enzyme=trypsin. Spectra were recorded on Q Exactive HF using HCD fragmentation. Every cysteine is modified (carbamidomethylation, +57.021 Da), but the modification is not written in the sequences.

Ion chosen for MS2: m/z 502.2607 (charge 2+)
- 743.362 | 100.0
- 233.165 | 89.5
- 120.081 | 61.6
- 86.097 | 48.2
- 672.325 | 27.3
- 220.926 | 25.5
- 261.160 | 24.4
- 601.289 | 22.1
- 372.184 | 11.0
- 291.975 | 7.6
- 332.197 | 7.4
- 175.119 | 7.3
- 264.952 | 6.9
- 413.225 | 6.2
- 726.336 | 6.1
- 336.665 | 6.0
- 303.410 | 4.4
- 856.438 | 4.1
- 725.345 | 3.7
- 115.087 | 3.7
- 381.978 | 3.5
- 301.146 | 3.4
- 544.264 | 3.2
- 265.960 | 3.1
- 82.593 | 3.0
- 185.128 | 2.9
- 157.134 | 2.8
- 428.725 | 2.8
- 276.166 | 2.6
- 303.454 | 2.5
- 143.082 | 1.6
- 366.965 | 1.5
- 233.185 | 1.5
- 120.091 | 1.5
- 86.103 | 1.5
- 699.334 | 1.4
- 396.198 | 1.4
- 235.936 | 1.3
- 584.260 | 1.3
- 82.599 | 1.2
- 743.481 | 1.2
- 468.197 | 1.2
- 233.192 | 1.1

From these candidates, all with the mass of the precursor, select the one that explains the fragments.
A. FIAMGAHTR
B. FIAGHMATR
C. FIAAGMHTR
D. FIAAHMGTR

Chosen: C (FIAAGMHTR).

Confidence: 99%
What each peak is:
imm L/I: 86.097
int(AA-CO): 115.087
imm F: 120.081
int(AA): 143.082
int(IA-CO): 157.134
y1: 175.119
int(IA): 185.128
a2: 233.165
b2: 261.160
y2: 276.166
y5++: 301.146
b3: 332.197
y6++: 336.665
y7++: 372.184
y3-NH3: 396.198
y3: 413.225
y8++: 428.725
y4: 544.264
y5-NH3: 584.260
y5: 601.289
y6: 672.325
y7-H2O: 725.345
y7-NH3: 726.336
y7: 743.362
y8: 856.438